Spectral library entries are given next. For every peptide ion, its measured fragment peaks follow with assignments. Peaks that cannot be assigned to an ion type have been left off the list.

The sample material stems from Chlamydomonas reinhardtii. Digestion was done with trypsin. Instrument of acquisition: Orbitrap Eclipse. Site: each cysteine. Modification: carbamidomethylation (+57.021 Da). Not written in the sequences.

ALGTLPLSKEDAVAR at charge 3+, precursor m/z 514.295
157.133  61 a2
185.128  26 b2
416.262  7 y4
543.301  74 y10^2+
599.844  7 y11^2+
650.366  18 y12^2+
660.330  12 y6
669.875  10 y13-H2O^2+
678.878  100 y13^2+
875.457  17 y8
1085.594  26 y10
How sure: 99%

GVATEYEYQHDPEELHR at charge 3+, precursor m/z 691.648
157.097  22 b2
175.119  7 y1
228.134  22 b3
615.941  8 y14^3+
639.618  18 y15^3+
685.645  37 parent-H2O^3+
780.400  46 y6
808.360  44 y12^2+
863.876  10 y13-H2O^2+
872.881  35 y13^2+
895.421  14 y7
923.406  50 y14^2+
949.918  14 b16^2+
958.924  100 y15^2+
1032.487  17 y8
1323.608  9 y10
How sure: 99%

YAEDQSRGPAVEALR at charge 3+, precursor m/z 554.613
175.119  3 y1
201.087  1 int(AE)
207.113  36 a2
235.108  23 b2
359.240  4 y3
364.150  3 b3
378.224  1 y7^2+
406.735  1 y8^2+
479.177  2 b4
484.785  2 y9^2+
488.283  5 y4
500.258  1 y14^3+
528.302  10 y10^2+
538.244  1 b10^2+
548.609  4 parent-H2O^3+
583.326  2 y11-H2O^2+
583.819  2 y11-NH3^2+
587.351  4 y5
592.331  20 y11^2+
641.334  1 y12-NH3^2+
649.844  29 y12^2+
658.388  2 y6
705.360  7 y13-H2O^2+
714.365  100 y13^2+
740.878  2 y14-H2O^2+
741.376  2 y14-NH3^2+
749.884  59 y14^2+
755.441  1 y7
812.462  4 y8
907.390  1 b8
How sure: 99%